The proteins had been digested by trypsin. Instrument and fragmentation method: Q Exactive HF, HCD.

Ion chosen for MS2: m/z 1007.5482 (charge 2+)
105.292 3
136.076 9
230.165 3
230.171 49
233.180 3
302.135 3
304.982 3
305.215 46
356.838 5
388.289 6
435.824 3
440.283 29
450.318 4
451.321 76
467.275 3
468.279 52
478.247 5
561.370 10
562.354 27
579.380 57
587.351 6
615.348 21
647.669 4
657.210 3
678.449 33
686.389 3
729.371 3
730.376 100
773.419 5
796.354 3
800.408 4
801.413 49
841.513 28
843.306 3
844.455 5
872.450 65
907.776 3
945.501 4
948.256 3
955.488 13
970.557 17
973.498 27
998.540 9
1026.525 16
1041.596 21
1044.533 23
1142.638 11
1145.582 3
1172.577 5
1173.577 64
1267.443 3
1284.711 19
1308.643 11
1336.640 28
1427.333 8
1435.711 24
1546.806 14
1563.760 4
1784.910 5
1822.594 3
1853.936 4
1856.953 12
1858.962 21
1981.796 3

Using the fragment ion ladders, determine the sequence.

Neutral precursor mass: 2013.082 Da, from m/z 1007.5482 at charge 2+.

y ladder, read from the C-terminal end, beginning with water plus a proton (19.018):
y1 451.321: +432.303 = K(+304.21)
y2 579.380: +128.059 = Q
y3 678.449: +99.069 = V
y4 841.513: +163.064 = Y
y5 970.557: +129.044 = E
y6 1041.596: +71.039 = A
y7 1142.638: +101.042 = T
y9 1284.711: +142.073 = maybe A + A
y11 1546.806: +262.095 = a gap (could be D + F, or M + M, in either order)
Last y -> MH+ (whole peptide): 467.28 = Y with the terminal +304.21

Here is the b series, read from the N-terminus and starting from a proton (1.007):
b1 468.279: +467.272 = Y with the terminal +304.21
b2 615.348: +147.069 = F
b3 730.376: +115.028 = D
b4 801.413: +71.037 = A
b5 872.450: +71.037 = A
b6 973.498: +101.048 = T
b7 1044.533: +71.035 = A
b8 1173.577: +129.044 = E
b9 1336.640: +163.063 = Y
b10 1435.711: +99.071 = V
b11 1563.760: +128.049 = Q
MH+ less water exceeds the last b ion by 432.32, corresponding to K(+304.21)

The spectrum matches (+304.21)-YFDAATAEYVQK(+304.21), whose calculated mass is 2013.070 Da.

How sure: 99%
Annotated peaks: 730.376 (b3); 451.321 (y1); 872.450 (b5); 1173.577 (b8); 579.380 (y2); 468.279 (b1); 801.413 (b4); 305.215 (tag ion); 678.449 (y3); 440.283 (a1); 841.513 (y4); 1336.640 (b9); 973.498 (b6); 562.354 (y2-17); 1435.711 (b10); 1044.533 (b7); 615.348 (b2); 1041.596 (y6); 1284.711 (y9); 970.557 (y5); 1026.525 (b7-18); 1546.806 (y11); 955.488 (b6-18); 1308.643 (a9); 1142.638 (y7); 561.370 (y2-18); 998.540 (precursor-18^2+); 136.076 (Imm-Y); 587.351 (a2); 844.455 (a5); 773.419 (a4); 1563.760 (b11); 945.501 (a6); 1145.582 (a8); 302.135 (internal TAE)